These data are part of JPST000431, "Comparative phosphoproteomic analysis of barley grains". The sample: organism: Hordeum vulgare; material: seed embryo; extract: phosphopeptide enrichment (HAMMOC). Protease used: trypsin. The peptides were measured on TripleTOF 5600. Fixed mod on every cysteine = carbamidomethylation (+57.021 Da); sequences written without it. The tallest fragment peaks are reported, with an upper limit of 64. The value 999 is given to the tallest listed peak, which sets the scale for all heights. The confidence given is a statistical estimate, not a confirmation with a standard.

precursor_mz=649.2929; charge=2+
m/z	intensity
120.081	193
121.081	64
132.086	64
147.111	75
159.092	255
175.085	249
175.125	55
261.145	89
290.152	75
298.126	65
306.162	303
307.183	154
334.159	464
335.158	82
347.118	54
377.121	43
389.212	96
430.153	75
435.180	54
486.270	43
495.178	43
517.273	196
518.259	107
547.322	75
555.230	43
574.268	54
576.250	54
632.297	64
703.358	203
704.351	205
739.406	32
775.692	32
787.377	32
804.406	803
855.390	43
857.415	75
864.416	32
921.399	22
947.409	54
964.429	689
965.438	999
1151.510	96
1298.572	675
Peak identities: 804.41 y6+, 964.43 y7+, 334.16 b2+, 306.16 a2+, 159.09 imm(W), 703.36 y5+, 517.27 y4+, 120.08 imm(F), 389.21 y3+, 347.12 internal-WC, 947.41 y7-NH3+, 787.38 y6-NH3+
Hits:
#1 FWCTWQVDR: very high, 99%
Modifications: only the fixed ones | Error: +0.2 ppm | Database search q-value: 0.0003 | Stretches of unproven order: F1-W2, V7-R9